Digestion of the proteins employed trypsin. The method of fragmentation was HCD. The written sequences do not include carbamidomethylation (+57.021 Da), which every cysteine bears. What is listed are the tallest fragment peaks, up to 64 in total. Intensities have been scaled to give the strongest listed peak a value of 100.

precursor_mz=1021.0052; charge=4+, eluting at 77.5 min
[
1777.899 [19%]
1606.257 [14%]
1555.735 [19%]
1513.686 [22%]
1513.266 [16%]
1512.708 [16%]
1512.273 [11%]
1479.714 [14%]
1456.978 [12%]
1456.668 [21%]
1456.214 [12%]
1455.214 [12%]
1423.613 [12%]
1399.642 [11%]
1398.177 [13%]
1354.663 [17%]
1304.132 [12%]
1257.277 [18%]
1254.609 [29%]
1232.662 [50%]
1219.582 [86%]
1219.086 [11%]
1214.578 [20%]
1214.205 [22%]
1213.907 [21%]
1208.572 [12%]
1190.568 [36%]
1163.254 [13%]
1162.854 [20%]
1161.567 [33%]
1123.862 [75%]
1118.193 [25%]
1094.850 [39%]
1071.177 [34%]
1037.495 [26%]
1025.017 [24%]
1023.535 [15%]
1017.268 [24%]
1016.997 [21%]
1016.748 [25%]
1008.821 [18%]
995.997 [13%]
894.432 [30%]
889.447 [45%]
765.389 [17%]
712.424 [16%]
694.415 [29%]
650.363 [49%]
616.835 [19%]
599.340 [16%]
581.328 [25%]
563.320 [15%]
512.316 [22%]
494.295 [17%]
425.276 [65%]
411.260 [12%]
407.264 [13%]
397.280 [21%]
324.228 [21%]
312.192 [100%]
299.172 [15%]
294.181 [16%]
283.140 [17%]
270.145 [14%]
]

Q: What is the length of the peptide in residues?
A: Residues: 37.

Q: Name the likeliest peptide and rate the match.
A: TPLLSSLSATSNNSTVACIDRN(deam)GLQSCPIKEDSFLQR (prob. 0.95)

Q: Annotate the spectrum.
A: 294.181 -> b3-H2O, 299.172 -> internal-GLQ, 312.192 -> b3, 324.228 -> internal-PLL, 397.280 -> a4, 407.264 -> b4-H2O, 411.260 -> internal-PLLS, 425.276 -> b4, 494.295 -> b5-H2O, 581.328 -> b6-H2O, 599.340 -> b6, 616.835 -> y10++, 650.363 -> y5, 694.415 -> b7-H2O, 712.424 -> b7, 765.389 -> y6, 889.447 -> y15++, 894.432 -> y7, 1016.748 -> precursor-NH3++++, 1016.997 -> precursor-NH3++++ isotope, 1025.017 -> y17++, 1037.495 -> y27+++, 1071.177 -> y28+++, 1094.850 -> y29+++, 1123.862 -> y30+++, 1161.567 -> y31+++, 1190.568 -> y32+++, 1219.086 -> y20++, 1219.582 -> y33+++, 1232.662 -> y10, 1254.609 -> y21++, 1257.277 -> y34+++, 1304.132 -> y22++, 1354.663 -> y23++, 1398.177 -> y24++, 1455.214 -> y25++, 1479.714 -> y12, 1555.735 -> y27++, 1606.257 -> y28++, 1777.899 -> y15

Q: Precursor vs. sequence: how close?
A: Error in ppm: +0.6 (calculated m/z 1021.0046).